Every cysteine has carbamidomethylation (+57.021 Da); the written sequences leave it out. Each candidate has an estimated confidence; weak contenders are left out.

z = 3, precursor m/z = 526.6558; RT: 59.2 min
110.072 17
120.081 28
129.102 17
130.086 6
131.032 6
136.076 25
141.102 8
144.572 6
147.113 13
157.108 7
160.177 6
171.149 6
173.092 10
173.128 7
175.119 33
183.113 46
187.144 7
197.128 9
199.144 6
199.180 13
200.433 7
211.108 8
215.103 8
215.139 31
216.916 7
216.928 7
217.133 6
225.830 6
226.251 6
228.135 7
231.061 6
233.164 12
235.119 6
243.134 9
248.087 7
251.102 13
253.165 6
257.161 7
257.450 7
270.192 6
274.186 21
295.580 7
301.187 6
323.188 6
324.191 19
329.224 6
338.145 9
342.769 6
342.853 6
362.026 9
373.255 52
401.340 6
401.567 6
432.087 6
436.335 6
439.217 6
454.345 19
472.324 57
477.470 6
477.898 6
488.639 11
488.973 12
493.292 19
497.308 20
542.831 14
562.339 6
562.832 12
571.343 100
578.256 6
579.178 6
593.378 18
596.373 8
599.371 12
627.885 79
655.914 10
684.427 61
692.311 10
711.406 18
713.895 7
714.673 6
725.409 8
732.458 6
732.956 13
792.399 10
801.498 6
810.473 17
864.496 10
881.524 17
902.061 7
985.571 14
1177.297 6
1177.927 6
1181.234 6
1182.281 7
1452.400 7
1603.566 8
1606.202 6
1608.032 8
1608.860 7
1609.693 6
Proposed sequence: (-17.03)-QVLIRPSSK(+114.04)VVVR
How sure: 99%
Calculated mass: 1576.9413 Da; Error: +2.7 ppm; Bond coverage: 10 of 12; Species: Phaffia rhodozyma
Ions assigned:
- 157.108: y1-H2O
- 171.149: internal-VV-CO
- 175.119: y1
- 183.113: a2
- 199.144: internal-VV
- 211.108: b2
- 257.161: y2-NH3
- 270.192: internal-IR
- 274.186: y2
- 324.191: b3
- 373.255: y3
- 472.324: y4
- 493.292: y8++
- 562.339: y9-H2O++
- 562.832: y9-NH3++
- 571.343: y9++
- 593.378: b5
- 627.885: y10++
- 684.427: y11++
- 801.498: y6
- 864.496: b8
- 985.571: y8

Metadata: The sample material stems from Phaffia rhodozyma. Conditions of this sample: strain: CBS 6938; material: cells; time: 12 h culture; extract: K-ε-GG ubiquitin remnant peptide enrichment. The proteins underwent trypsin digestion. Note that the data were acquired on Q Exactive HF-X with HCD fragmentation.